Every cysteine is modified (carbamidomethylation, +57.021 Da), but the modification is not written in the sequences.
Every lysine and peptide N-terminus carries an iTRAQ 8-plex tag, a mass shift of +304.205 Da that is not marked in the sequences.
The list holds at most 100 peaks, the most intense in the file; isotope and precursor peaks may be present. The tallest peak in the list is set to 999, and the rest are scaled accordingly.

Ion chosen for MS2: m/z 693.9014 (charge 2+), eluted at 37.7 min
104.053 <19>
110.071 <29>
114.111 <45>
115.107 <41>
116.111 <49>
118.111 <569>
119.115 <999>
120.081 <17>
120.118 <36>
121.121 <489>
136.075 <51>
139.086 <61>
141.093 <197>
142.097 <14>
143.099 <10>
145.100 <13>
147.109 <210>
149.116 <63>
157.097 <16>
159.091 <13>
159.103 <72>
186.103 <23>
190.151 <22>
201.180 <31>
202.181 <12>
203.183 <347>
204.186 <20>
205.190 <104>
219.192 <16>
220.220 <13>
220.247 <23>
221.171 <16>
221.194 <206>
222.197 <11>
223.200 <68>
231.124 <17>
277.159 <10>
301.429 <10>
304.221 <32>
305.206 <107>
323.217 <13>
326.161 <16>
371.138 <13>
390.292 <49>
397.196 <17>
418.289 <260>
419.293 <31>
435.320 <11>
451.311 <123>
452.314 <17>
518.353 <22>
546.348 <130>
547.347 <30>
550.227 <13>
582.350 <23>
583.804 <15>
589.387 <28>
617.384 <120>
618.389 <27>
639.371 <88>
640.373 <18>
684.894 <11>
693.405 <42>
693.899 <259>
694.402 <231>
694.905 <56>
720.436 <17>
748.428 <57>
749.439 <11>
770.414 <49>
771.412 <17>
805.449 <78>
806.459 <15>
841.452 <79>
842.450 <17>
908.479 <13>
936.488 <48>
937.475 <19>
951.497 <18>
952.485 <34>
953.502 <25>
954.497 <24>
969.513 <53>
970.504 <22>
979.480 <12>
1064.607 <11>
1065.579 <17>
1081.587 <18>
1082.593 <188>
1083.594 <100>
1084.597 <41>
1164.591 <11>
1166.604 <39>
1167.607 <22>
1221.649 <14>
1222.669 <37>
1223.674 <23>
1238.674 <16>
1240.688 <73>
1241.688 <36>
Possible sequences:
1. LQAMGMK (confidence 99%)
Molecular formula: C46[13C]14H107N15[15N]2O15S2
Share of listed intensity explained: 60%
Cleavages seen: 6 of 6
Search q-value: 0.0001
Peptide ends: one end was not made by the enzyme
Order not fixed by the main ion series: none
Peak labels:
104.053: immonium M
114.111: tag reporter
115.107: tag reporter
116.111: tag reporter
118.111: tag reporter
119.115: tag reporter
120.118: tag reporter
121.121: tag reporter
390.292: a1
418.289: b1
419.293: b1 isotope
451.311: y1
452.314: y1 isotope
518.353: a2
546.348: b2
547.347: b2 isotope
582.350: y2
589.387: a3
617.384: b3
618.389: b3 isotope
639.371: y3
640.373: y3 isotope
684.894: p-H2O++
693.899: p++
694.402: p++ isotope
694.905: p++ 2nd isotope
748.428: b4
770.414: y4
771.412: y4 isotope
805.449: b5
806.459: b5 isotope
841.452: y5
842.450: y5 isotope
936.488: b6
952.485: y6-NH3
969.513: y6

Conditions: Sampled organism(s): Penaeus vannamei. Sample details: material: hepatopancreas; treatment: white spot syndrome virus infection; time: 12 h post infection. Protein digestion was performed with trypsin. MS/MS acquired on Q Exactive HF.